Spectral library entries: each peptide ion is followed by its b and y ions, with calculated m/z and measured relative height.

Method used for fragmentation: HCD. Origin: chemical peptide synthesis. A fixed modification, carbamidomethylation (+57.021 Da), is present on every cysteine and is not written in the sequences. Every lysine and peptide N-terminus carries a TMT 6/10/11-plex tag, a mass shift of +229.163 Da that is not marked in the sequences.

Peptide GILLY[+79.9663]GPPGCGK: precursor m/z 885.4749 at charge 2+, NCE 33
- 513.360 = 100 (b3)
- 400.276 = 96 (b2)
- 901.476 = 75 (y7)
- 844.455 = 73 (y6)
- 626.444 = 65 (b4)
- 869.474 = 49 (b5)
- 926.495 = 40 (b6)
- 287.192 = 36 (b1)
- 376.276 = 34 (y1)
- 433.297 = 28 (y2)
- 747.402 = 28 (y5)
- 1144.506 = 26 (y8)
- 1257.590 = 20 (y9)
- 1370.674 = 18 (y10)
- 593.328 = 16 (y3)
- 650.349 = 9 (y4)
- 422.731 = 7 (y6++)
- 1177.622 = 7 (b9)
- 1023.548 = 4 (b7)
- 1337.653 = 3 (b10)

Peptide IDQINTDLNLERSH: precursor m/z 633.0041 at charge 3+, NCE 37
- 586.340 = 100 (b3)
- 458.281 = 46 (b2)
- 699.424 = 39 (b4)
- 755.379 = 37 (y6)
- 641.337 = 21 (y5)
- 528.253 = 20 (y4)
- 868.464 = 18 (y7)
- 1029.541 = 17 (b7)
- 813.467 = 15 (b5)
- 156.077 = 14 (y1)
- 399.210 = 11 (y3)
- 983.490 = 10 (y8)
- 343.254 = 9 (b1)
- 1084.538 = 7 (y9)
- 1198.581 = 6 (y10)
- 243.109 = 5 (y2)
- 378.193 = 3 (y6++)
- 434.735 = 3 (y7++)
- 321.172 = 2 (y5++)
- 827.952 = 2 (b12++)
- 914.514 = 2 (b6)
- 492.249 = 1 (y8++)
- 871.468 = 1 (b13++)
- 1142.625 = 1 (b8)
- 1256.668 = 1 (b9)

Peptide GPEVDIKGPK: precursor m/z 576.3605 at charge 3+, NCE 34
- 500.850 = 100 (y5++)
- 727.382 = 36 (b5)
- 599.366 = 15 (b7++)
- 530.350 = 13 (y3)
- 720.945 = 11 (y9++)
- 607.897 = 10 (y7++)
- 287.192 = 8 (b1)
- 513.287 = 7 (b3)
- 444.308 = 6 (y4++)
- 627.877 = 6 (b8++)
- 473.328 = 5 (y2)
- 558.363 = 5 (y6++)
- 612.355 = 3 (b4)
- 376.276 = 2 (y1)
- 840.466 = 2 (b6)
- 887.608 = 1 (y4)

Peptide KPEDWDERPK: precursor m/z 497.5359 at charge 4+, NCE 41
- 379.740 = 100 (y4++)
- 473.328 = 66 (y2)
- 464.779 = 54 (b4++)
- 615.332 = 48 (b6++)
- 315.218 = 20 (y3++)
- 376.276 = 17 (y1)
- 530.293 = 17 (y6++)
- 294.218 = 16 (b1++)
- 700.854 = 16 (y9++)
- 237.168 = 13 (y2++)
- 407.265 = 7 (b3++)
- 587.428 = 7 (b1)
- 557.818 = 4 (b5++)
- 587.806 = 4 (y7++)
- 679.853 = 4 (b7++)
- 1400.701 = 4 (y9)
- 505.605 = 2 (b8+++)
- 652.328 = 2 (y8++)
- 758.472 = 2 (y4)
- 437.253 = 1 (y5++)
- 928.550 = 1 (b4)
- 1059.578 = 1 (y6)